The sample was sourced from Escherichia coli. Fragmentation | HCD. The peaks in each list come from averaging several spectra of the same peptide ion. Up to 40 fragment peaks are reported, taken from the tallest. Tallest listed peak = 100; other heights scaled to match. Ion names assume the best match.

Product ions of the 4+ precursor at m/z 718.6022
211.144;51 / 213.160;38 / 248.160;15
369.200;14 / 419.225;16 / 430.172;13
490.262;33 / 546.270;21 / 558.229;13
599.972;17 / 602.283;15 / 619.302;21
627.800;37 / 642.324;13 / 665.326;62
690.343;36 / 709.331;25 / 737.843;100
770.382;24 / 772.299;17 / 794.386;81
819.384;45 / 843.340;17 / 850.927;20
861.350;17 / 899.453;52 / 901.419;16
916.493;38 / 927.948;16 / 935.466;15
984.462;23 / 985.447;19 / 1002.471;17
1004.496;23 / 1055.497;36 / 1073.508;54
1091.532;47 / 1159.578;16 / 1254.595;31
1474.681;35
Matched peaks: 248.160 is y2, 419.225 is y4, 490.262 is y5, 619.302 is y6, 690.343 is y7, 819.384 is y8, 935.466 is y17++, 213.160 is b2, 642.324 is b5, 770.382 is b6, 901.419 is b7, 1002.471 is b8, 1073.508 is b9, 1091.532 is b18++, 602.283 is y6-NH3, 984.462 is b8-H2O, 985.447 is b8-NH3, 1055.497 is b9-H2O, 211.144 is int PL, 430.172 is int EYH, 558.229 is int EYHQ
First choice: LVEYHQMTAPLIGYYSK(cm)EAEAGNTK 0.99
PTMs: carboxymethylation on K17
Molecular formula: C128H195N31O42S
Calculated mass: 2870.3797 Da
Matched intensity: 47%
Protein match: Adenylate kinase (adk, P69441)